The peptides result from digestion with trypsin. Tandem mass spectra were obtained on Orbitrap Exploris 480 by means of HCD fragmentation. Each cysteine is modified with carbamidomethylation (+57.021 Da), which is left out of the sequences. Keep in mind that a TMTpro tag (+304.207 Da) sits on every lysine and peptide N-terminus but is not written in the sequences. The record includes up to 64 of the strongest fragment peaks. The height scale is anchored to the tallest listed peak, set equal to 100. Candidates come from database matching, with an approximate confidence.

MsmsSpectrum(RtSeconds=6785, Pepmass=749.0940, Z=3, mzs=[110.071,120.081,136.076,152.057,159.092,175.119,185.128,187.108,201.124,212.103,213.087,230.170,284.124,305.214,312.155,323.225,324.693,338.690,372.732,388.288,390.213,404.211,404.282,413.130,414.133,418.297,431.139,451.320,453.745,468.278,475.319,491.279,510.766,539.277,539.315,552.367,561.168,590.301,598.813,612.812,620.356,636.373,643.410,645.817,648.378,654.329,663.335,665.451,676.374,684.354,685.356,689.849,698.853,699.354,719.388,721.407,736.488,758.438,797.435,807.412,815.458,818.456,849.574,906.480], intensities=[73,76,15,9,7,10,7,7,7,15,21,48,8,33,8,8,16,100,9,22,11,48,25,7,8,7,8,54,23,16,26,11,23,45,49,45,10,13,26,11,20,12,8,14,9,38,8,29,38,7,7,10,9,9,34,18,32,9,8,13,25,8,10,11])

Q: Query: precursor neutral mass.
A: 2244.260 Da, i.e. (m/z − 1.00728) × 3.

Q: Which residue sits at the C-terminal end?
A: Lysine, written K.

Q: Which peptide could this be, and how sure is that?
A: YAHMVNGFTALALTK (99%)

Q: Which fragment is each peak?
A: 338.690: b3++; 120.081: imm. F; 110.071: imm. H; 451.320: y1+; 539.315: b2+; 404.211: b4++; 552.367: y2+; 539.277: b7++; 676.374: b3+; 654.329: b9-H2O++; 305.214: whole tag; 736.488: y4+; 665.451: y3+; 453.745: b5++; 510.766: b6++; 468.278: b1+; 136.076: imm. Y; 807.412: b4+; 906.480: b5+; 612.812: b8++; 849.574: y5+; 689.849: b10-H2O++; 699.354: b10++ 13C; 648.378: a3+; 698.853: b10++; 663.335: b9++; 185.128: internal-AL

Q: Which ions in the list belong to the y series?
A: y1, y2, y3, y4 and y5.

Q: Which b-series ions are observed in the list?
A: b1, b2, b3, b4, b5, b6, b7, b8, b9 and b10.

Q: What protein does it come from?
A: Adenylosuccinate synthetase isozyme 1 (ADSS1, Q8N142), residues 349 to 363.

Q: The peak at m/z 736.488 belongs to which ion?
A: The annotation at m/z 736.488 is y4+, which stands for the last 4 residues (ALTK), charge 1+.